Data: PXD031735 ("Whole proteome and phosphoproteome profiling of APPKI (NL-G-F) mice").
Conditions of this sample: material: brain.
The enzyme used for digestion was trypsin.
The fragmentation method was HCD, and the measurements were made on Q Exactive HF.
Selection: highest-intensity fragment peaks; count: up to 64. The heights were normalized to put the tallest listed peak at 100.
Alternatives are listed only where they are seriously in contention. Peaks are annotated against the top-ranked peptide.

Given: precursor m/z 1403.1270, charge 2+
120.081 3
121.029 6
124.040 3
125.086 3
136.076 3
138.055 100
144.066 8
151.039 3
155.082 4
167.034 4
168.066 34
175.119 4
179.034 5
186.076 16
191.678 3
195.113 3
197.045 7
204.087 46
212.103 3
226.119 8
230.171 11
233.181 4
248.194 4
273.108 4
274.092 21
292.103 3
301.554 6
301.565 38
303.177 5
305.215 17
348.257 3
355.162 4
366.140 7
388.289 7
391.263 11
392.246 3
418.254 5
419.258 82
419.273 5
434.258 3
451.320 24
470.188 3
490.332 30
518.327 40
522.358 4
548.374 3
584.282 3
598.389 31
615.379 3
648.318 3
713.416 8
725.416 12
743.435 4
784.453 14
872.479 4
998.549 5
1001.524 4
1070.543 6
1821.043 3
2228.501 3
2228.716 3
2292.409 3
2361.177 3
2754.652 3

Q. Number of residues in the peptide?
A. 18 residues long.

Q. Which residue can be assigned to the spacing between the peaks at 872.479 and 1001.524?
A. A difference of 129.045 is observed; it matches glutamate (E), residue mass 129.043.

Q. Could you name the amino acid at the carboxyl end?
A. Lysine, symbol K.

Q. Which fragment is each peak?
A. 451.320 = y1 +K(tmtpro); 598.389 = y2 +F; 713.416 = y3 +D; 784.453 = y4 +A; 998.549 = y6 +VD; 419.258 = b1 +(tmtpro)-N; 518.327 = b2 +V; 615.379 = b3 +P; 743.435 = b4 +Q; 872.479 = b5 +E; 1001.524 = b6 +E; 1070.543 = b7-H3PO4; 391.263 = a1; 490.332 = a2; 355.162 = PQE internal; 120.081 = immonium F; 305.215 = intact tag

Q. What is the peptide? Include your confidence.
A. (tmtpro)-NVPQEES(ph)LEDS(ph)DVDADFK(tmtpro) (prob. 99%)